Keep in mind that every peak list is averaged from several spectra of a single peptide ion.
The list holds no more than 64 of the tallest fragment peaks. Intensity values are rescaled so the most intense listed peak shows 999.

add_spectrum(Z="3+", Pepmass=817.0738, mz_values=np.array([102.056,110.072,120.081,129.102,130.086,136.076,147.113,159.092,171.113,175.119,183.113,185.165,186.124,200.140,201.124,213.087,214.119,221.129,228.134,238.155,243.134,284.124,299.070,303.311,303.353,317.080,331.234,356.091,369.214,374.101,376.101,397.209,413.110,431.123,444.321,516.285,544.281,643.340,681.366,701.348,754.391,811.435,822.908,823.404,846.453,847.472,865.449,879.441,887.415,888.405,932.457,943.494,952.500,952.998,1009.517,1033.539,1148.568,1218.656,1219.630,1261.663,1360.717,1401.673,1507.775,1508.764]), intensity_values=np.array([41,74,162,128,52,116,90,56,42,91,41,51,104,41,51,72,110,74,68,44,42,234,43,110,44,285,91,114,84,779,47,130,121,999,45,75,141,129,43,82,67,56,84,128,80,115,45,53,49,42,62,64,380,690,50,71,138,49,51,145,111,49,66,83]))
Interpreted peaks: 147.11 -> y1 | 331.23 -> y3 | 444.32 -> y4 | 847.47 -> y7 | 1033.54 -> y9 | 1148.57 -> y10 | 1261.66 -> y11 | 1360.72 -> y12 | 1507.78 -> y13 | 754.39 -> y13^2+ | 846.45 -> y15^2+ | 952.50 -> y17^2+ | 129.10 -> y1-H2O | 130.09 -> y1-NH3 | 943.49 -> y17-H2O^2+ | 228.13 -> GGL internal | 284.12 -> PDA internal | 397.21 -> LPDA internal | 544.28 -> PDALF internal | 643.34 -> PDALFV internal | 102.06 -> immonium E | 110.07 -> immonium H | 120.08 -> immonium F | 953.00 -> y17^2+ 13C | 1508.76 -> y13 13C
Suggested sequence: [+56.0262]-DM[+15.9949]GGLPDALFVIDADHEHIAIK
Assignment confidence: near certain, 99%
PTMs: propionylation on the N-terminus and oxidation on M2; Formula: C109H169N27O35S; Theoretical neutral mass: 2448.1995 Da; Protein: Small ribosomal subunit protein uS2 (rpsB, P0A7V0); Residues: 153-174; Order taken from the database: D1-L5, P6-D7, A8-L9, A14-D15, H16-H18, A20-I21

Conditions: The origin of the sample is Escherichia coli. Spectra were acquired by HCD fragmentation.